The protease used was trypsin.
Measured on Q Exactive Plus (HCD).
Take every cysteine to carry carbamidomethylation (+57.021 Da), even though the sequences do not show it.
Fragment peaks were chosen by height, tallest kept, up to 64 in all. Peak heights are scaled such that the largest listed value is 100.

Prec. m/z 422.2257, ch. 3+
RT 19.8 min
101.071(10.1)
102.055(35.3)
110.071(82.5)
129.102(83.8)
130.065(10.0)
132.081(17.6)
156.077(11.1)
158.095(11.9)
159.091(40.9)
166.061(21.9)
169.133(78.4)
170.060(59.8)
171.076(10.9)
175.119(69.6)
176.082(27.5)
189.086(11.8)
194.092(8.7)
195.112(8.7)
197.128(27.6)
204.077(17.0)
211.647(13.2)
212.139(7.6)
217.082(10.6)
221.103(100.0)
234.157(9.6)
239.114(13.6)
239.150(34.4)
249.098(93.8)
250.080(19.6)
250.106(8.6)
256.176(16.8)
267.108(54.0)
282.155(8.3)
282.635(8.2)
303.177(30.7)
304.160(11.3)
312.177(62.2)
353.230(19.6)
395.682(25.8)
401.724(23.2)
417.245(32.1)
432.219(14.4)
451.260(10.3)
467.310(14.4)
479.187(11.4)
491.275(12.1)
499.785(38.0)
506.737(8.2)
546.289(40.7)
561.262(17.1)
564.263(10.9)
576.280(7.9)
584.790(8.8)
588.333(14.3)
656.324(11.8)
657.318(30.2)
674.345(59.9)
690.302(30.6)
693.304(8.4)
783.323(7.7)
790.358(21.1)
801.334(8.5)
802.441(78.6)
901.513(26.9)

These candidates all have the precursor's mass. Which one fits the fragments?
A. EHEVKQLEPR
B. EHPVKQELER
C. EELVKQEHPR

Pick B, EHPVKQELER. Matches (b and y ions) = 3 for A, 11 for B and 1 for C.

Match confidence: 99%
What each peak is: y1 = 175.119 | y2 = 304.160 | y3 = 417.245 | y4 = 546.289 | y5 = 674.345 | y6 = 802.441 | y6 2+ = 401.724 | y7 = 901.513 | y7 2+ = 451.260 | y8 2+ = 499.785 | b2 = 267.108 | y1-NH3 = 158.095 | y5-NH3 = 657.318 | y8-NH3 2+ = 491.275 | b2-H2O = 249.098 | a1 = 102.055 | a2 = 239.114 | int PV-CO = 169.133 | int PV = 197.128 | immonium Q = 101.071 | immonium H = 110.071
Probable co-eluting peptide: VRPPQEEQER, charge 3, m/z 423.22; its peaks: b2 = 256.176 | b3 = 353.230 | y3 = 432.219 | y4 = 561.262 | y5 = 690.302